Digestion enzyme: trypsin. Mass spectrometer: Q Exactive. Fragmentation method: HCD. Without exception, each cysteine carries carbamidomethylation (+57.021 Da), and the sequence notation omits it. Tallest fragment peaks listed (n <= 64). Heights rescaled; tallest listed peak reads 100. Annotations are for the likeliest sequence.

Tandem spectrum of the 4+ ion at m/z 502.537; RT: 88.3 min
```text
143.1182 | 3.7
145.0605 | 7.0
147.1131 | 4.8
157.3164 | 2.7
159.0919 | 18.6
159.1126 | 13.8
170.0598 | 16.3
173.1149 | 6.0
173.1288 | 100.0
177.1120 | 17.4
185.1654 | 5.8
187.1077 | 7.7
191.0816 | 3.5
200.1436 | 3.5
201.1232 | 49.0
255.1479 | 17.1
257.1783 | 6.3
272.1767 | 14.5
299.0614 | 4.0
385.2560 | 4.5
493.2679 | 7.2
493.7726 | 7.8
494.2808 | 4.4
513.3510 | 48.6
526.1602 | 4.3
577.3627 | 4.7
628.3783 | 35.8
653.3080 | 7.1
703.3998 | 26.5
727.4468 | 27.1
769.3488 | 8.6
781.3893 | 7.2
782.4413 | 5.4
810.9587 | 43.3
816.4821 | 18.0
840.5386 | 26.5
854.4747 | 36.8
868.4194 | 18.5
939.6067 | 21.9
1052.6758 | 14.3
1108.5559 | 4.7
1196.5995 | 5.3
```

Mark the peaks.
173.1288 a2+; 201.1232 b2+; 513.3510 y4+; 810.9587 y15++; 854.4747 y16++; 628.3783 y5+; 727.4468 y6+; 840.5386 y7+; 939.6067 y8+; 1052.6758 y9+; 159.1126 VS-CO internal; 187.1077 VS internal; 145.0605 SG internal; 257.1783 y4++; 782.4413 y14++; 147.1131 y1+

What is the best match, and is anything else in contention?
SLVSGGTDTHLVLVDLRPK 0.99

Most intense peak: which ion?
m/z: 173.1288 | Ion: a2+ | Description: the first 2 residues (SL), charge 1+, minus CO